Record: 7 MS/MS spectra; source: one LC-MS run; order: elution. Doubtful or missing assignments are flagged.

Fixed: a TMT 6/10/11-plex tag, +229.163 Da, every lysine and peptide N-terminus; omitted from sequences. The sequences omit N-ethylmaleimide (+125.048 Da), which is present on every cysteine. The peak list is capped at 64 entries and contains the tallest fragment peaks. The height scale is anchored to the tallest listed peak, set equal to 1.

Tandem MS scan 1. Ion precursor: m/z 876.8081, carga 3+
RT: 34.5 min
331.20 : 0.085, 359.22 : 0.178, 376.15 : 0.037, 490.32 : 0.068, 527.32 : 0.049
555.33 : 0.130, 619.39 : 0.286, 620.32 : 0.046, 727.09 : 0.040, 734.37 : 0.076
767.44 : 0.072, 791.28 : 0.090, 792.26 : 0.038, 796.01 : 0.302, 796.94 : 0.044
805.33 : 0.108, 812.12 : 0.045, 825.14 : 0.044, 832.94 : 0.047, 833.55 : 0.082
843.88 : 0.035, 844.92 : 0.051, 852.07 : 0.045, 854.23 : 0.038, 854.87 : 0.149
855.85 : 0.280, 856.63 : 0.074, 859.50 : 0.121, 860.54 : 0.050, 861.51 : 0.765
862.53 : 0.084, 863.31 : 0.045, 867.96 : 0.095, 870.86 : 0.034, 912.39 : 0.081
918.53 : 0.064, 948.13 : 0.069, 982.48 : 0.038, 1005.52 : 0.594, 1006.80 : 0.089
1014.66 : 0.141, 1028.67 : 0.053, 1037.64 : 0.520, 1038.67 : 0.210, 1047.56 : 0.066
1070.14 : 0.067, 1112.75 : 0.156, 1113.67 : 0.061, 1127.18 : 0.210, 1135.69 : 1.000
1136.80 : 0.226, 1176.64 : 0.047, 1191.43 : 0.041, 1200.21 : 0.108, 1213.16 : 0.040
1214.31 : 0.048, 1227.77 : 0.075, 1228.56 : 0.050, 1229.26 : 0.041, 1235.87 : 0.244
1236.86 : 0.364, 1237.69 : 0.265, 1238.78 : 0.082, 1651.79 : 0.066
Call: EPVPS(+27.99)AAEGKEELADENK
Chance of being right: 0.80
Could also be: none of these (confidence 0.20)
Peak annotations: y17++ at 1135.69, b15++ at 1005.52, y15++ at 1037.64, y10++ at 796.01, y3 at 619.39, b12++ at 855.85, b17++ at 1127.18, b1 at 359.22, b3 at 555.33, y5 at 805.33, b11++ at 791.28, a1 at 331.20, b13++ at 912.39, y4 at 734.37, b14++ at 948.13, y2 at 490.32, b16++ at 1070.14, y7 at 1047.56, y6 at 918.53, y15-H2O++ at 1028.67, a3 at 527.32, y8 at 1176.64, y3 M+1 at 620.32, b10++ at 727.09, y1 at 376.15, p-H2O+++ at 870.86

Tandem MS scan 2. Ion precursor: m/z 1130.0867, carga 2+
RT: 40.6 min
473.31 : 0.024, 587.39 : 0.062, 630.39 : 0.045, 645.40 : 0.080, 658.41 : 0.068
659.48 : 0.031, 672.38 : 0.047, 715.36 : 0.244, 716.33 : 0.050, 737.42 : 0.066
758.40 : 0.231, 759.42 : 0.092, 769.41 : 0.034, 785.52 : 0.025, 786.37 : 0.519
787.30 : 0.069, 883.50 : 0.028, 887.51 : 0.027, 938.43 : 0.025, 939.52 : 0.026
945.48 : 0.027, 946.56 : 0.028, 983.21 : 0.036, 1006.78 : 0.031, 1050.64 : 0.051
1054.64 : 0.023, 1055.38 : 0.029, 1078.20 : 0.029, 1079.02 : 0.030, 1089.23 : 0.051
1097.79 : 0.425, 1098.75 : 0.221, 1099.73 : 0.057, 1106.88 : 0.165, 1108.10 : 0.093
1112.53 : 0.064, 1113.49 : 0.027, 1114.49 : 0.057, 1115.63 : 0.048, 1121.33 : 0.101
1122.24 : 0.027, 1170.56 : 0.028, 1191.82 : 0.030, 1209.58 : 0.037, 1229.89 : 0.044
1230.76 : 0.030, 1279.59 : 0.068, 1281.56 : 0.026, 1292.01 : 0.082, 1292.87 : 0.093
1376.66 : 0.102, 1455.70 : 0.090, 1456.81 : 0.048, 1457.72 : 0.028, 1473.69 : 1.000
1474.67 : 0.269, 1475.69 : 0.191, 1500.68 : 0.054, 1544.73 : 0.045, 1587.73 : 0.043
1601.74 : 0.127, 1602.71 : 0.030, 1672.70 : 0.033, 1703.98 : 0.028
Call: NT(+27.99)NAGAPPGTAYQSPLSLSR
Chance of being right: 0.85
Could also be: none of these (confidence 0.15)
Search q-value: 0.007
Peak annotations: y14 at 1473.69, b6 at 786.37, y14 M+1 at 1474.67, b5 at 715.36, a6 at 758.40, y16 at 1601.74, y13 at 1376.66, p-H2O++ at 1121.33, y7 at 759.42, y14-H2O at 1455.70, b6 M+1 at 787.30, y12 at 1279.59, b4 at 658.41, y14++ at 737.42, b3 at 587.39, b13 at 1500.68, y9 at 1050.64, b5 M+1 at 716.33, y14-H2O M+1 at 1456.81, y6 at 672.38, a4 at 630.39, y15 at 1544.73, b14 at 1587.73, b11 at 1209.58, b6-NH3 at 769.41, b4 M+1 at 659.48, y16 M+1 at 1602.71, b7 at 883.50, y8 at 887.51, b2 at 473.31

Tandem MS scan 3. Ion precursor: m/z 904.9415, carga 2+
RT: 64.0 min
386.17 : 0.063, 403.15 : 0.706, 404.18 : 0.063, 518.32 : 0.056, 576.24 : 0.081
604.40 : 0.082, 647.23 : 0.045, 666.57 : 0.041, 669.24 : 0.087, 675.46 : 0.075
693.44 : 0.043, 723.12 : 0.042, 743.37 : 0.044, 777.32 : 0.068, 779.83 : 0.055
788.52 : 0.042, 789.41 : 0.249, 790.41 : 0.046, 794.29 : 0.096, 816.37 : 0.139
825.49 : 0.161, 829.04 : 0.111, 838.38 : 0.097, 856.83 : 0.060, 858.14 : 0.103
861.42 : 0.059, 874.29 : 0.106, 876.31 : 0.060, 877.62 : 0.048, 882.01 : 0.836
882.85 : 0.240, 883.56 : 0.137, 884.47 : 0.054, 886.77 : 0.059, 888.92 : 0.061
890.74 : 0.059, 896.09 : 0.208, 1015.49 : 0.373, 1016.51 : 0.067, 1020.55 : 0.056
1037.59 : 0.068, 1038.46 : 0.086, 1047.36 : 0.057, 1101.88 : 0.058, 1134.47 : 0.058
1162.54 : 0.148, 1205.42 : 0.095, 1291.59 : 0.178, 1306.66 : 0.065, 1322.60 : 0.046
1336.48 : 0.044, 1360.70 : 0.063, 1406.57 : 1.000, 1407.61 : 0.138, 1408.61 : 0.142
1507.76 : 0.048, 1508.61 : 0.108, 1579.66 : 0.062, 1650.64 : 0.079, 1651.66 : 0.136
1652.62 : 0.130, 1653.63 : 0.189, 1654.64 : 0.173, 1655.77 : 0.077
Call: AS(+27.99)STANLIFEDCR
Chance of being right: 0.40
Could also be: ASS(+27.99)TANLIFEDCR (confidence 0.40); none of these (confidence 0.20)
The site of the modification is ambiguous.
Peak annotations (first sequence): b11 at 1406.57, y2 at 403.15, b8 at 1015.49, b6 at 789.41, p-H2O++ at 896.09, b10 at 1291.59, b9 at 1162.54, b11 M+1 at 1407.61, y12 at 1508.61, y5 at 794.29, y9 at 1205.42, b4 at 604.40, a4 at 576.24, y5-NH3 at 777.32, b8 M+1 at 1016.51, y10 at 1306.66, y2 M+1 at 404.18, y2-NH3 at 386.17, y8 at 1134.47, y3 at 518.32, y7 at 1020.55, b6 M+1 at 790.41

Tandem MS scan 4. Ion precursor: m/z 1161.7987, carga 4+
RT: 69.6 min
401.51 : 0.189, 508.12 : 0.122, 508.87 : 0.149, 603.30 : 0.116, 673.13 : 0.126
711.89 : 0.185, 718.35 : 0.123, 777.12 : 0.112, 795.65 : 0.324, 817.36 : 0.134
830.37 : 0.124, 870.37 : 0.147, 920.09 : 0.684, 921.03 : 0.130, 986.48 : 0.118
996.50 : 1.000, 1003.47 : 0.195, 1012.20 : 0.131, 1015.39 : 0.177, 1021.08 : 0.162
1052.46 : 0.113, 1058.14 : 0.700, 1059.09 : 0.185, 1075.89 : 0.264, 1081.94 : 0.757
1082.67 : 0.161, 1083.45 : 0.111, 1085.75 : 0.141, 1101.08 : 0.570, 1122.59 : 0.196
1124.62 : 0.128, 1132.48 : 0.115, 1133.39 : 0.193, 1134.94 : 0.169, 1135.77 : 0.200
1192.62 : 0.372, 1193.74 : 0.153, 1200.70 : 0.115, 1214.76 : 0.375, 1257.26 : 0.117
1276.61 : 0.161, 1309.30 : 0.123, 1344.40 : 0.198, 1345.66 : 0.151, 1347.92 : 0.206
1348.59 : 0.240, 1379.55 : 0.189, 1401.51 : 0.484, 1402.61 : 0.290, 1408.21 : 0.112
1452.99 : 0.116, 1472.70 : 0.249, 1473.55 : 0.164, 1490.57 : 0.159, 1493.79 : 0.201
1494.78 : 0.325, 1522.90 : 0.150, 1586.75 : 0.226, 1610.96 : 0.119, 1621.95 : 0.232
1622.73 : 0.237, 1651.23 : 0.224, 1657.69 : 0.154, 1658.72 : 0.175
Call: KVDVDEYDENKFVDEEDGGDGQAGPDEGEVDSCLR as its M+1 isotope
Chance of being right: 0.85
Could also be: none of these (confidence 0.15)
Peak annotations: b20+++ at 996.50, b23+++ at 1081.94, b22+++ at 1058.14, b17+++ at 920.09, y12 at 1401.51, b14++ at 1192.62, y12 M+1 at 1402.61, y13 at 1472.70, b23++ at 1621.95, b22++ at 1586.75, b31+++ at 1347.92, b20++ at 1493.79, y11 at 1344.40, y8 at 1003.47, b17++ at 1379.55, b3++ at 401.51, b8++ at 711.89, b21+++ or b5 at 1015.39, y15 M+1 at 1658.72, y13 M+1 at 1473.55, b34+++ at 1490.57, y15 at 1657.69, b12++ at 1085.75, y6 at 817.36, b11++ at 1012.20, y5 at 718.35, y8-NH3 at 986.48, b15++ at 1257.26, y4 at 603.30, y9 at 1132.48

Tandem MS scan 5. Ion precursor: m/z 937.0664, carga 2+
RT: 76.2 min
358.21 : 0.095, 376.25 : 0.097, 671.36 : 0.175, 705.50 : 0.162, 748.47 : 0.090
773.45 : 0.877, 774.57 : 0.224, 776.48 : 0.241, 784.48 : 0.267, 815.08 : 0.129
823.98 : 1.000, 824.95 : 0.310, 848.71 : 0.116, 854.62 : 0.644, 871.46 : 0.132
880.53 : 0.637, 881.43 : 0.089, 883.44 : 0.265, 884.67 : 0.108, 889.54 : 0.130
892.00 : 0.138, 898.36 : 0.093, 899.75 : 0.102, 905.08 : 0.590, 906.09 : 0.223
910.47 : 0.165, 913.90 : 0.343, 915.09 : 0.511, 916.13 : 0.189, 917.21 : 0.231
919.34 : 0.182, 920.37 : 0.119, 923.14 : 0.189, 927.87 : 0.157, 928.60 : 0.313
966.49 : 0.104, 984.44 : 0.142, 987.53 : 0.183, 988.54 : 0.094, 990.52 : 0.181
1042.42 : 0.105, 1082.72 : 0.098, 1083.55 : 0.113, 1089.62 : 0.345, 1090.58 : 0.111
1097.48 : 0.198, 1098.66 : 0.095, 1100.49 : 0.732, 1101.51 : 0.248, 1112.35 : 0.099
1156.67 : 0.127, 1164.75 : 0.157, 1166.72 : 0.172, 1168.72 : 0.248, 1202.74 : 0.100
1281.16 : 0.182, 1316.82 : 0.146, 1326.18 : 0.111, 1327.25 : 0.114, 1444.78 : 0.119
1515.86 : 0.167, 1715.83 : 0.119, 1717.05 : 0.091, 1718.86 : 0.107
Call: QAQNIVTLATS(+27.99)IK
Chance of being right: 0.50
Could also be: QAQNIVTLAT(+27.99)SIK (confidence 0.40)
The site of the modification is ambiguous.
Peak annotations (first sequence): y8 at 1089.62, b5 at 784.48, b6 at 883.44, b9 at 1168.72, y5 at 776.48, y7 at 990.52, b4 at 671.36, y12 at 1515.86, y4 at 705.50, p-H2O++ at 927.87, y10 at 1316.82, b7 at 984.44, y6 at 889.54, y11 at 1444.78, y8 M+1 at 1090.58, b7-H2O at 966.49, y9 at 1202.74, y1 at 376.25, b1 at 358.21

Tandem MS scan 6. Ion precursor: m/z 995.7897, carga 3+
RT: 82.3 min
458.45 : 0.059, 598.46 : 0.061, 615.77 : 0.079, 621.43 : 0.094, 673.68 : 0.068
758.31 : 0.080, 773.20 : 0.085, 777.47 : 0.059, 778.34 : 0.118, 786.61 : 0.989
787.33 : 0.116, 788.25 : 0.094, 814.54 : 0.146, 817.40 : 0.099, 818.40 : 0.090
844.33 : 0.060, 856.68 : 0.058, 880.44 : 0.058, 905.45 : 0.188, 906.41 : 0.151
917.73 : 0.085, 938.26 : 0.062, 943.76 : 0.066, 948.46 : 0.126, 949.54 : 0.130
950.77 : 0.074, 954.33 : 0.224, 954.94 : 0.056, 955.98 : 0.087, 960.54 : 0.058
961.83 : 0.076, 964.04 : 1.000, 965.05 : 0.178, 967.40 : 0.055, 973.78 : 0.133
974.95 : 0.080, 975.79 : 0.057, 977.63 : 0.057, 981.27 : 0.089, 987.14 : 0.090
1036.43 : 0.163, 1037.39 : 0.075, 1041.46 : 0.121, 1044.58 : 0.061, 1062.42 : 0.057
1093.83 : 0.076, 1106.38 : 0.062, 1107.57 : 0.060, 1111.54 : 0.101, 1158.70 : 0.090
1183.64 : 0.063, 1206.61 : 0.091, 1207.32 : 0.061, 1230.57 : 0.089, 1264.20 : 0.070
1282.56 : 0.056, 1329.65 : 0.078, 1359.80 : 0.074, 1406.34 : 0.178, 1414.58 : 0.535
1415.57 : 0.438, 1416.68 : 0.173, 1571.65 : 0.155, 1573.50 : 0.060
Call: VEYPVMYSTDPEN(+0.98)GHMFNCIQR
Chance of being right: 0.95
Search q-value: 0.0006
Peak annotations: y12++ at 786.61, b10 at 1414.58, b10 M+1 at 1415.57, y6 at 905.45, b21++ at 1406.34, y7 at 1036.43, y12 at 1571.65, b6 at 948.46, b16++ at 1041.46, b7 at 1111.54, b5 at 817.40, b3 at 621.43, y9 at 1230.57, y5 at 758.31, y9++ at 615.77, y7 M+1 at 1037.39, y13++ at 844.33, y12-H2O++ at 777.47

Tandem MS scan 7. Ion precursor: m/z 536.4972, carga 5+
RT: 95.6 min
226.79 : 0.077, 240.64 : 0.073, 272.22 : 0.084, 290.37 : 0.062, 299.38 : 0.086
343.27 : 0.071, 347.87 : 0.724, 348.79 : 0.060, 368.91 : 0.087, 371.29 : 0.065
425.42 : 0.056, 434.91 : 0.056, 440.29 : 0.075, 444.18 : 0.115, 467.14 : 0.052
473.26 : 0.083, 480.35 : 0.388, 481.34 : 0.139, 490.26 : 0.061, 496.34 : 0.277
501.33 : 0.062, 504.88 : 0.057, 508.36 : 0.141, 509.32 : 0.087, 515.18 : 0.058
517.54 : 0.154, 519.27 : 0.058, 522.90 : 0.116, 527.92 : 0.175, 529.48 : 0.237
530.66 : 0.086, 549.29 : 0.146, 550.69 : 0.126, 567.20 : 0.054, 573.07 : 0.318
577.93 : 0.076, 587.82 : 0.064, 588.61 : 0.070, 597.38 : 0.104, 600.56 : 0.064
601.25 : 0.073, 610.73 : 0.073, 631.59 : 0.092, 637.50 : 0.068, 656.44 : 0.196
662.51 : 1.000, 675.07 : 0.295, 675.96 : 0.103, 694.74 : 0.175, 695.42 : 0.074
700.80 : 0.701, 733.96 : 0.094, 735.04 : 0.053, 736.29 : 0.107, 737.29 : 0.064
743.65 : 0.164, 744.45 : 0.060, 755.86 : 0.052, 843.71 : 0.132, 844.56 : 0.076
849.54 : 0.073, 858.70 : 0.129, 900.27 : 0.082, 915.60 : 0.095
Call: LHVN(+0.98)GQITVHSLDALLCHVPR as its M+1 isotope
Chance of being right: 0.90
Peak annotations: y17+++ at 662.51, b4++ at 347.87, y18+++ at 700.80, b2 at 480.35, b14+++ at 573.07, y11++ at 675.07, y12++ at 743.65, y8++ at 517.54, b13+++ at 549.29, y4 at 508.36, b2 M+1 at 481.34, y14++ at 843.71, b14++ at 858.70, y5 at 736.29, y10++ at 631.59, y5++ at 368.91, y2 at 272.22, y15++ at 900.27, b6++ at 440.29, b1 at 343.27, y3 at 371.29, y5 M+1 at 737.29, b3++ at 290.37

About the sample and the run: The sample under study is from Mus musculus. The proteins were cleaved with trypsin. Setup: LTQ Orbitrap Velos, CID. Fragments were measured at unit resolution, so match them within 0.5 m/z.